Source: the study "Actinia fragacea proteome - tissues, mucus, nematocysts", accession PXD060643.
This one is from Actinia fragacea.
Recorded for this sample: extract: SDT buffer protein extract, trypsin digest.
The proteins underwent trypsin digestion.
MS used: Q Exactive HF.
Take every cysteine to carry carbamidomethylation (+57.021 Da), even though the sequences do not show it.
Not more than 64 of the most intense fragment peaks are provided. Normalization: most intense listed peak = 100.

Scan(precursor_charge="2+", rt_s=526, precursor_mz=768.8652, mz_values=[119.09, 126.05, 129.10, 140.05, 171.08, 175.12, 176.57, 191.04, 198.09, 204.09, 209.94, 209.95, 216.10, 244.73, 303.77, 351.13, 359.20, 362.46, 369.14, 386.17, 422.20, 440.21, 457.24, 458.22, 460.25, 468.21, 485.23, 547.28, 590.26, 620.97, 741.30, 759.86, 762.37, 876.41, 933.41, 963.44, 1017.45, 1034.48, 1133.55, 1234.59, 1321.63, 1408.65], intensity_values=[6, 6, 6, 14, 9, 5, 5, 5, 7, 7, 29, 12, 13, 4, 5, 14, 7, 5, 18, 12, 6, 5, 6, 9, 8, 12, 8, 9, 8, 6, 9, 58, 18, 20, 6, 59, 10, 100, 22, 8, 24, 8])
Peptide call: QSSTVASNSQSTSPR
Probability correct: 99%
Elemental formula: C59H101N21O27
Calculated monoisotopic mass: 1535.7176 Da
Mass error: -1.1 ppm
Share of listed intensity explained: 65%
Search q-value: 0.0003
Observed mass: 1535.716 Da
Fragment matches: 1034.48: y10+ | 963.44: y9+ | 759.86: precursor-H2O++ | 1321.63: y13+ | 1133.55: y11+ | 876.41: y8+ | 762.37: y7+ | 216.10: b2+ | 386.17: b4-H2O+ | 1017.45: y10-NH3+ | 547.28: y5+ | 460.25: y4+ | 1408.65: y14+ | 1234.59: y12+ | 485.23: b5-H2O+ | 198.09: b2-H2O+ | 359.20: y3+ | 175.12: y1+